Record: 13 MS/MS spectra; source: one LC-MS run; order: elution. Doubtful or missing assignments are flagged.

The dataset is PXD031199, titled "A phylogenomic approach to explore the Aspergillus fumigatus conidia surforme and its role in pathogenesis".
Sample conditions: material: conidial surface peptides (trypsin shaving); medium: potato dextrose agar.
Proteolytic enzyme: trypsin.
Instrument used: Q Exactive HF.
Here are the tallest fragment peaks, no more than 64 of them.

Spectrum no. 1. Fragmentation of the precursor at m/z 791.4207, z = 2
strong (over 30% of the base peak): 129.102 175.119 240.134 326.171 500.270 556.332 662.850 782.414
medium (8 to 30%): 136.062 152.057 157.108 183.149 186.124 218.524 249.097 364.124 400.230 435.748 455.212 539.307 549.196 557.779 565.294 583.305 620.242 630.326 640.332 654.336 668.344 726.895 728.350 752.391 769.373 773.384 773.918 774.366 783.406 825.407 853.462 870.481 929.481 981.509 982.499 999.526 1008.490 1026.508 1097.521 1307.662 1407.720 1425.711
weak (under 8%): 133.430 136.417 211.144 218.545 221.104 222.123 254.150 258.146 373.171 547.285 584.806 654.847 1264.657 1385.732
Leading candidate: EKPLDEGKEPQRR - very strong, 99%
Labelled peaks:
y1	175.119
precursor-H2O++	782.414
y8++	500.270
y11++	662.850
y4	556.332
b2-H2O	240.134
int(PLD)	326.171
y8	999.526
y4-NH3	539.307
y12++	726.895
y7	870.481
y11-NH3++	654.336
b5	583.305
int(PLDE)	455.212
int(PL-CO)	183.149
y8-NH3	982.499
b12	1407.720
y7-NH3	853.462
b9-H2O	1008.490
int(PLDEGK)	640.332
y7++	435.748
b9	1026.508
y11-NH3	1307.662
b5-H2O	565.294
y5-NH3	668.344
int(GK)	186.124
y9-NH3	1097.521
b7	769.373
y9++	557.779
y8-H2O	981.509
y1-H2O	157.108
int(PL)	211.144
b2	258.146

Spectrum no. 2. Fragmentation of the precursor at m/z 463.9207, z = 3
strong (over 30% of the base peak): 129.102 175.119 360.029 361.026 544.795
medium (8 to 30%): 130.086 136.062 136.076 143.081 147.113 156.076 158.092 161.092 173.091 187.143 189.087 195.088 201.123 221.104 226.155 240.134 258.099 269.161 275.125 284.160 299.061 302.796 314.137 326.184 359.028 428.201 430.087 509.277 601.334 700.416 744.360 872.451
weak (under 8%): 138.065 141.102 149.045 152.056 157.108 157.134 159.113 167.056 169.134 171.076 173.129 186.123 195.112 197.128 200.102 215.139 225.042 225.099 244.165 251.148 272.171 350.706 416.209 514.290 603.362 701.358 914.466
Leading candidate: STIAQKTERAER - strong, 90%
Labelled peaks:
y1	175.119
y9++	544.795
b2	189.087
y10++	601.334
a2	161.092
y6-NH3	744.360
b3-H2O	284.160
y7-NH3	872.451
y1-NH3	158.092
y8++	509.277
y1-H2O	157.108
b2-H2O	171.076

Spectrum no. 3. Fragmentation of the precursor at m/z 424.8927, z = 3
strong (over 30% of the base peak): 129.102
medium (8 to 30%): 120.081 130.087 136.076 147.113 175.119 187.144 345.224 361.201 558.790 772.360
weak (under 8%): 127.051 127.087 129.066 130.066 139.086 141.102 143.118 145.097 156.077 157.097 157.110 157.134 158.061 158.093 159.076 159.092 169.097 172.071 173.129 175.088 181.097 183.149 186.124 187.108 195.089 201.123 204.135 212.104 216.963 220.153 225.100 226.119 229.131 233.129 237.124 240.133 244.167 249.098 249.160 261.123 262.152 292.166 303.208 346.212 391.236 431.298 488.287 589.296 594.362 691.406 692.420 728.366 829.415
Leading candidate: GVGNVTREDVAR - strong, 90%
Labelled peaks:
a2	129.102
y1	175.119
y10++	558.790
y3	345.224
int(GN)	172.071
y1-NH3	158.093
a3	186.124
int(VT-CO)	173.129
b2	157.097
y7-NH3	829.415
int(VT)	201.123
y5	589.296
y1-H2O	157.110
y2-NH3	229.131
y6-NH3	728.366
b2-H2O	139.086

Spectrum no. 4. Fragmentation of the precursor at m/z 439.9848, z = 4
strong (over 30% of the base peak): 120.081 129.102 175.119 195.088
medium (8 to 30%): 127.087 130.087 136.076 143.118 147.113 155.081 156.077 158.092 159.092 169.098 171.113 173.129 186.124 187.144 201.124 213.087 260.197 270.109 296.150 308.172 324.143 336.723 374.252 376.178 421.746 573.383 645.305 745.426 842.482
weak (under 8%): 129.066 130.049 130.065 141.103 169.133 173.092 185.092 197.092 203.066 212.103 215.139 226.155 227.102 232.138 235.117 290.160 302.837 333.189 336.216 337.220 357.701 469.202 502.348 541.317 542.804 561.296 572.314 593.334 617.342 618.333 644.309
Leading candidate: QATEGLSDIPGDAKARK - strong, 90%
Labelled peaks:
y1-H2O	129.102
y8++	421.746
y1	147.113
y1-NH3	130.087
y8	842.482
y7	745.426
y5	573.383
y3	374.252
y4	502.348
b5-H2O	469.202

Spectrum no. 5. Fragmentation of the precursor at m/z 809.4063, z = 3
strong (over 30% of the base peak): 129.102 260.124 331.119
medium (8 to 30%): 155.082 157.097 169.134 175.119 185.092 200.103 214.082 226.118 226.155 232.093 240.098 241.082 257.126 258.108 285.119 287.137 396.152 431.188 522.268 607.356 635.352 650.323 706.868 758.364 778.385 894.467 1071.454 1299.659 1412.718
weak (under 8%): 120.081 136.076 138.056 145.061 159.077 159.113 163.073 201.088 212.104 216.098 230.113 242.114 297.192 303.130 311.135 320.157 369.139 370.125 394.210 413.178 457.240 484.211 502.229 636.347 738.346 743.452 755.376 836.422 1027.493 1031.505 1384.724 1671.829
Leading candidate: SGSAQAGPVPGSSKSPHPPQAQIPSG - strong, 90%
Labelled peaks:
y3	260.124
int(PPQAQ)	522.268
b3-H2O	214.082
b17-NH3++	758.364
b4-H2O	285.119
int(PPQAQI)	635.352
y14-H2O	1412.718
int(AGP)	226.118
b3	232.093
y14-H2O++	706.868
int(QAG)	257.126
int(SAQ)	287.137
y9	894.467
b5	431.188
b9	755.376
b5-H2O	413.178
b6-H2O	484.211
b6	502.229
y2	163.073
b4	303.130
int(PGSSK)	457.240
y3-H2O	242.114
y17	1671.829
int(PPQA)	394.210
b22++	1027.493
int(GSA)	216.098
b2	145.061
b9-NH3	738.346
y17++	836.422

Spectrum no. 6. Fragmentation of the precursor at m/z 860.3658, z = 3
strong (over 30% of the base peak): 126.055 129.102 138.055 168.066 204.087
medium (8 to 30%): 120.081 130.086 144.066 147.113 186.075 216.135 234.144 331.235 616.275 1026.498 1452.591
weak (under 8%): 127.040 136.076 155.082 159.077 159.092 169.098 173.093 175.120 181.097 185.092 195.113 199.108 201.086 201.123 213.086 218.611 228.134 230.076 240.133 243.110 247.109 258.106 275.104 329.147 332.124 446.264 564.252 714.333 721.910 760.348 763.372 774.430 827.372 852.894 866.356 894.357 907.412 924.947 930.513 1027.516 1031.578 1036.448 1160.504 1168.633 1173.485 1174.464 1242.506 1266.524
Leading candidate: [Gln->pyro-Glu]-QYGGQSRFETEADGEDRYSGESK - strong, 90%
Labelled peaks:
y1-H2O	129.102
y2	234.144
y1	147.113
y1-NH3	130.086
b13	1452.591
y2-H2O	216.135
imm F	120.081
y10++	564.252
imm Y	136.076
b11	1266.524
b7	760.348
b2	275.104
b21++	1173.485
b3	332.124
b9	1036.448
int(GGQ)	243.110
a2	247.109
y3-H2O++	173.093
b8	907.412
y11	1242.506

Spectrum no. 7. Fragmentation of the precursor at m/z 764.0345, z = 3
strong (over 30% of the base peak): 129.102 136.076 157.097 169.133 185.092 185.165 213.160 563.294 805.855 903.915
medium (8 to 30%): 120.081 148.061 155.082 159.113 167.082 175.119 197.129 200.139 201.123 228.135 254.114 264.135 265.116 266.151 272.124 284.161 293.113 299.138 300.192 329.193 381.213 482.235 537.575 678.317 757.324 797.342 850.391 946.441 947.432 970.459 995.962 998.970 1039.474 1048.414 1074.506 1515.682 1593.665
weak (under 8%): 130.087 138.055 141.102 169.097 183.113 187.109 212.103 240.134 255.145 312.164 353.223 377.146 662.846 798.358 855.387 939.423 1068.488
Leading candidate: VISPSPVPSSESSSRDDYAGPR - very strong, 99%
Labelled peaks:
y15++	805.855
imm Y	136.076
a2	185.165
y17++	903.915
int(SP)	185.092
y5	563.294
int(PV-CO)	169.133
int(SP-CO)	157.097
b2	213.160
y20++	1039.474
y18++	947.432
y19++	995.962
int(PV)	197.129
int(SP-H2O)	167.082
y6	678.317
int(SPS)	272.124
y1	175.119
int(SPV-H2O)	266.151
int(IS)	201.123
y15-NH3	1593.665
int(SPS-H2O)	254.114
b3	300.192
int(PSPV)	381.213
y3	329.193
y15-NH3++	797.342
y14++	757.324
int(SPV)	284.161
int(GP)	155.082
y3-NH3	312.164
y2-NH3	255.145
y16++	855.387
int(IS-H2O)	183.113

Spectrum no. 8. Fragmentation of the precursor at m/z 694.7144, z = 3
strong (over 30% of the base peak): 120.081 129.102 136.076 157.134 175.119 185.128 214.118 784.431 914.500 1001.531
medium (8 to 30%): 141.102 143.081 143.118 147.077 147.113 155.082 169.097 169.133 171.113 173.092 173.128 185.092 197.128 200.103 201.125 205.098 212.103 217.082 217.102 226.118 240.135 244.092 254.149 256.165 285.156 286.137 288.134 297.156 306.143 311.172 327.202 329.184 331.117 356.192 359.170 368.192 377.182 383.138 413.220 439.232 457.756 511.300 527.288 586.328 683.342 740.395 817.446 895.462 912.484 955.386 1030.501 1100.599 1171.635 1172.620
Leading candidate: LAAAAAAAQTAAVSPPATSTGKR - strong, 90%
Labelled peaks:
y9	914.500
b2	185.128
y10	1001.531
a2	157.134
int(AAA)	214.118
y1	175.119
b3	256.165
int(AAAA)	285.156
y8	817.446
y9++	457.756
y11	1100.599
y12	1171.635
y12++	586.328
b4	327.202
int(AAVS)	329.184
Likely co-fragmented peptide: FGTAVQPTPTGGVR [z=2] - b2 205.098, b3 306.143, b4 377.182, y8 784.431, y9 912.484

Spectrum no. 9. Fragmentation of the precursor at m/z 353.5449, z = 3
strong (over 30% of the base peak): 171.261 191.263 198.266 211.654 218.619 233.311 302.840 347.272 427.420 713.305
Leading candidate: AAKVPRNFR - weak, 60%; anything else - weak, 40%
Labelled peaks:
y3++	218.619

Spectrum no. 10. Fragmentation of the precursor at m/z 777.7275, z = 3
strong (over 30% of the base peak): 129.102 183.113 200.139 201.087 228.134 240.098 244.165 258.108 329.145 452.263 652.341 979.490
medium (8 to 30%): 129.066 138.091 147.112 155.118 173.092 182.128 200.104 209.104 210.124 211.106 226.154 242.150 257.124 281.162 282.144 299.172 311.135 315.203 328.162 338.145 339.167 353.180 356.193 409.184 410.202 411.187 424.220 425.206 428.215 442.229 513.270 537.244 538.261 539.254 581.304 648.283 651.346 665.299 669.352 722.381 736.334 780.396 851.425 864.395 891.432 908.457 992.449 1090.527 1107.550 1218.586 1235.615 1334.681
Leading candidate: QVAEQLAEQVQQAQQAEHAPK - very strong, 99%
Labelled peaks:
a2	200.139
y2	244.165
int(AEQ)	329.145
int(AE)	201.087
y9	979.490
int(EQ-H2O)	240.098
y1-H2O	129.102
b2	228.134
int(EQ)	258.108
y6	652.341
y4	452.263
y3	315.203
b5-H2O	538.261
int(AEQL)	442.229
b4	428.215
b3-NH3	282.144
int(AEQ-H2O)	311.135
b6-H2O	651.346
b4-NH3	411.187
y7	780.396
y10	1107.550
y8	908.457
b8-H2O	851.425
int(AE-CO)	173.092
int(AEH)	338.145
b7-H2O	722.381
b5-NH3	539.254
y11	1235.615
b4-H2O	410.202
b2-H2O	210.124
b3-H2O	281.162
y5	581.304
int(HA)	209.104
b2-NH3	211.106
y8-NH3	891.432
y2-H2O	226.154
y11-NH3	1218.586
y1	147.112
y10-NH3	1090.527
b3	299.172
y12	1334.681
int(QA)	200.104
int(QQ)	257.124
int(QVQ)	356.193
b6	669.352
int(AEHA)	409.184
int(QQA)	328.162
int(QL)	242.150

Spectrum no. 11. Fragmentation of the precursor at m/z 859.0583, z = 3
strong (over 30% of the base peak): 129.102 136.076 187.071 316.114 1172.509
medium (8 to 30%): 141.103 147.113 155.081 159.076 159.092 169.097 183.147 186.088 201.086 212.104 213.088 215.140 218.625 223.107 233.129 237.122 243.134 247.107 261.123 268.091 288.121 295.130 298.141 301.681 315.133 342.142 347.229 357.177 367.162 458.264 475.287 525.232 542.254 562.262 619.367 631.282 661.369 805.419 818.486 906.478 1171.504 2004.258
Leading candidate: IENANPAESYTYSDNTGSWQSIK - strong, 90%
Labelled peaks:
imm Y	136.076
y1-H2O	129.102
int(PAE)	298.141
b2	243.134
int(TG)	159.076
b5	542.254
imm W	159.092
y3	347.229
a2	215.140
y7	805.419
int(PA)	169.097
y1	147.113
int(NA)	186.088
b3	357.177
y4	475.287
int(NP)	212.104
y5	661.369
b5-NH3	525.232
y4-NH3	458.264
int(PA-CO)	141.103
int(AE)	201.086
int(AES)	288.121

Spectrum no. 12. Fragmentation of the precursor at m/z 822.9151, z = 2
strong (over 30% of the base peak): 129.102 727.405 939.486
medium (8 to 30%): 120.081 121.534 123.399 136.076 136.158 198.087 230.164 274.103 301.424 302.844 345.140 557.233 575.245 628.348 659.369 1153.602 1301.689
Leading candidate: TGDAFTIPDVPTSAPR - strong, 90%
Labelled peaks:
y9	939.486
y7	727.405
b3	274.103
imm F	120.081
y6	628.348
y11	1153.602
b4	345.140
b6-H2O	575.245

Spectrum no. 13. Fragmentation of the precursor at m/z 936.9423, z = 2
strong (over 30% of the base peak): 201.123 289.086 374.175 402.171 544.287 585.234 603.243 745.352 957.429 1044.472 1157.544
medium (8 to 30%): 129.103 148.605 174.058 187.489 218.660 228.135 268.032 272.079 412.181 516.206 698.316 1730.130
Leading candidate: [Acetyl]-MDINSLLSPDSNPQSGR - very strong, 99%
Labelled peaks:
b3	402.171
y10	1044.472
b5-H2O	585.234
y9	957.429
y7	745.352
y11	1157.544
b2	289.086
a3	374.175
int(SL)	201.123
b5	603.243
y5	544.287
b6-H2O	698.316
b1	174.058
int(IN)	228.135
b4	516.206